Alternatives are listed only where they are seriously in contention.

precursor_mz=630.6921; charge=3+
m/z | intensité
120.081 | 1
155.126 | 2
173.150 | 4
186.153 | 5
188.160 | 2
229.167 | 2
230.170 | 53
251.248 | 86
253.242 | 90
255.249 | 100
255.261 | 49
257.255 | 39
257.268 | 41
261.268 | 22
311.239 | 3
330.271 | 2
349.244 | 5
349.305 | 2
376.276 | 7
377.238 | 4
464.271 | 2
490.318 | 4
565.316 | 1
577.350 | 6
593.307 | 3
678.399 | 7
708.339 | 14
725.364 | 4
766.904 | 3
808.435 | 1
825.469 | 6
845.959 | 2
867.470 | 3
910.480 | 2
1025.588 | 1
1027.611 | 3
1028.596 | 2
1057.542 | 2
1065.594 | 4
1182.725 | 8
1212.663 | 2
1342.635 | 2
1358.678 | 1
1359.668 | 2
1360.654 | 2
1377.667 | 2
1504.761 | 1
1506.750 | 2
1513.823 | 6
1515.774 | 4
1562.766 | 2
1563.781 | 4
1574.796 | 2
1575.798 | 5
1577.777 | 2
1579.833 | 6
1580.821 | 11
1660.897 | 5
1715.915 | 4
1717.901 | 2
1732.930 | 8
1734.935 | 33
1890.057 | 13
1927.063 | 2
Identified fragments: imm. F at 120.081; whole tag at 230.170; a1 at 349.244; y1 at 376.276; b1 at 377.238; b2 at 464.271; y2 at 490.318; a3 at 565.316; y3 at 577.350; b3 at 593.307; y4 at 678.399; b4 at 708.339; y5-17 at 808.435; y5 at 825.469; b5 at 1065.594; y6 at 1182.725; b6 at 1212.663; y9 at 1513.823; p at 1890.057
Potential peptides:
1) (+229.16)-FSEDK(+229.16)FTSNK(+229.16): probable
Formula: C77[13C]12H139N16[15N]3O25
Calculated monoisotopic mass: 1889.0503 Da
Precursor error: +2.2 ppm
Matched intensity: 20%
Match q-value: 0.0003
Measured neutral mass: 1889.054 Da

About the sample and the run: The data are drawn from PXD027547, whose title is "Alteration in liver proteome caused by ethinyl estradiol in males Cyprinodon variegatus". Organism of origin: Cyprinodon variegatus. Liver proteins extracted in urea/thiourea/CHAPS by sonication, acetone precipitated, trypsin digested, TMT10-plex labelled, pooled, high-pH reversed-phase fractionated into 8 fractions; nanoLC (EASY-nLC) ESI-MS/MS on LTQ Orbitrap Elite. Sample details: run type: fraction series; material: liver; sex: male; TMT mix: 5 ethinyl estradiol 100 ng/L pools and 5 solvent control (DMSO) pools; time: 7 days exposure. Enzyme used for proteolysis: trypsin. Data were collected on LTQ Orbitrap Elite.